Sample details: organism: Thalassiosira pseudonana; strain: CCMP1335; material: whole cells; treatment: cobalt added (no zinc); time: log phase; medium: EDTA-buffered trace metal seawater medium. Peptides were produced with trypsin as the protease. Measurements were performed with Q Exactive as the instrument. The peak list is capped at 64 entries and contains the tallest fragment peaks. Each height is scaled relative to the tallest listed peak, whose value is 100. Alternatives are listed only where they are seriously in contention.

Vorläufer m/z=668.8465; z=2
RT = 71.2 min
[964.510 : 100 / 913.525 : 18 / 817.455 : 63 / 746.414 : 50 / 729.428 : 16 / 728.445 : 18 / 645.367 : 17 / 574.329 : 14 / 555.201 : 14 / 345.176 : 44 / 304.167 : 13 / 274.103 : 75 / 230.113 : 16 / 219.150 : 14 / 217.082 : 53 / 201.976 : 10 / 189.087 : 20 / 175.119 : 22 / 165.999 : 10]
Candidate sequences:
1) SEGVFATASALQR (prob. 99%)
Modifications: none
Elemental formula: C57H93N17O20
Precursor mass error: +0.1 ppm
Backbone bonds with an ion: 8 of 12
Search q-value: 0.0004
Neutral mass: 1335.678 Da
Residues the ladder does not order: S1-E2, S9-Q12
What each peak is: y1 175.119; y5 574.329; y6 645.367; y7 746.414; y8 817.455; y9 964.510; b2 217.082; b3 274.103; a2 189.087; int(ASA) 230.113; int(GVF) 304.167